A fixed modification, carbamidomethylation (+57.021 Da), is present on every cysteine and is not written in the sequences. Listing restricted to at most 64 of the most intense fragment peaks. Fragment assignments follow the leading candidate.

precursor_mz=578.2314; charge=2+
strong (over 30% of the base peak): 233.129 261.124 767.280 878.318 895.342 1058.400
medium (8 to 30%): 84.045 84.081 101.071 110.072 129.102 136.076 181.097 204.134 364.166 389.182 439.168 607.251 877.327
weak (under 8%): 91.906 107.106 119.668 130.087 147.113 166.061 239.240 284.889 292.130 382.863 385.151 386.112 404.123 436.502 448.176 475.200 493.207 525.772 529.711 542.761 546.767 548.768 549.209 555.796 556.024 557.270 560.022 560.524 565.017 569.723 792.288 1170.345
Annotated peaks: 147.11 y1 | 204.13 y2 | 364.17 y3 | 493.21 y4 | 607.25 y5 | 767.28 y6 | 895.34 y7 | 448.18 y7(2+) | 1058.40 y8 | 529.71 y8(2+) | 261.12 b2 | 389.18 b3 | 549.21 b4 | 792.29 b6 | 129.10 y1-H2O | 130.09 y1-NH3 | 475.20 y4-H2O | 877.33 y7-H2O | 878.32 y7-NH3 | 439.17 y7-H2O(2+) | 233.13 a2 | 569.72 precursor-NH3(2+) | 292.13 int. YQ | 386.11 int. CNE-H2O | 404.12 int. CNE | 84.05 imm. E-H2O | 84.08 imm. K-NH3 | 101.07 imm. Q | 136.08 imm. Y
Putative IDs:
  PYQCNECGK (prob. 70%)
  PYQCNQ(+0.98)CGK (prob. 20%)
Precursor neutral mass: 1154.448 Da

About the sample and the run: The sample was prepared from Homo sapiens. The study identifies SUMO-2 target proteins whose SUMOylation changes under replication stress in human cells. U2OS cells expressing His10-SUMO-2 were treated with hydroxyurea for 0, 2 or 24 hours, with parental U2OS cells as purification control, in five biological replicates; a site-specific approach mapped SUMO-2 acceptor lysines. Sample details: strain: U2OS; treatment: hydroxyurea; time: 24 h; extract: His10-SUMO-2 conjugate purification (denaturing). Enzymatic digestion was performed using trypsin. MS2 fragmentation method: HCD.